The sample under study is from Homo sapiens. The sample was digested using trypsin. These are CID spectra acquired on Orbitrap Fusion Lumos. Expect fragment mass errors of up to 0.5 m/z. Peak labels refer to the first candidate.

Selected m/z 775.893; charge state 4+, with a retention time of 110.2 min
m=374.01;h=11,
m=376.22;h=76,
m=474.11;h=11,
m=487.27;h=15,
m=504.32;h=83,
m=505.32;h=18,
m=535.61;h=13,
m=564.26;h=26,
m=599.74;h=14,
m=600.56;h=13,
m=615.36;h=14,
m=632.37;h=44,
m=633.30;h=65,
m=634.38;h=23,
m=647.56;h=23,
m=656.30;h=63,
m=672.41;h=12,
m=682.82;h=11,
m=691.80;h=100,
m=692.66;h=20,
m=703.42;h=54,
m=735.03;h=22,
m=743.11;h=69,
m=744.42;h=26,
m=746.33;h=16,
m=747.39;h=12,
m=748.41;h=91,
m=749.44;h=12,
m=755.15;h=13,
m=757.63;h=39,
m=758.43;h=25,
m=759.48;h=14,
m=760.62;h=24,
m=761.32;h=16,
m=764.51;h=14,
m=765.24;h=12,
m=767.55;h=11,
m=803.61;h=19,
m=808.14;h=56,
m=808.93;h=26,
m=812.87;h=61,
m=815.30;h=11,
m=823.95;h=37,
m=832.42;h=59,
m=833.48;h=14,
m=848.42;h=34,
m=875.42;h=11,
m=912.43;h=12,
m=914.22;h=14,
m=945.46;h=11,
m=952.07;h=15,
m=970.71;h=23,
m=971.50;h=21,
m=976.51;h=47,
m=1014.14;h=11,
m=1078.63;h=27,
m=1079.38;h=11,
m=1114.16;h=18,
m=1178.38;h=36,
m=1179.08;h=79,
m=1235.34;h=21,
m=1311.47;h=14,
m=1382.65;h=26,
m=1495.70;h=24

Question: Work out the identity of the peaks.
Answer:
* 376.22 = y1 +K[TMT6plex]
* 504.32 = y2 +Q
* 633.30 = y3 +E
* 746.33 = y4 +I
* 875.42 = y5 +E
* 952.07 = y14(2+)
* 1179.08 = y18(2+)
* 744.42 = b4
* 599.74 = b8(2+)
* 757.63 = b10(2+) +WE
* 808.14 = b11(2+) +T
* 914.22 = b13(2+) +PD
* 970.71 = b14(2+) +L
* 1014.14 = b15(2+) +S
* 1178.38 = b18(2+) +QAE
* 487.27 = y2-17
* 615.36 = y3-18
* 735.03 = y11-18(2+)
* 1495.70 = b10-18
* 505.32 = y2+i
* 634.38 = y3+i

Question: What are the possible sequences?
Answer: [TMT6plex]-RDQDEPVEWETPDLSQAEIEQK[TMT6plex] 0.99

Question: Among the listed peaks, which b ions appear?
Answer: b4, b8, b10, b11, b13, b14, b15 and b18.

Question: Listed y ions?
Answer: y1, y2, y3, y4, y5, y14 and y18.

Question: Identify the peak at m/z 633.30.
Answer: Identity of m/z 633.30: y3 - the last 3 residues (EQK), charge 1+.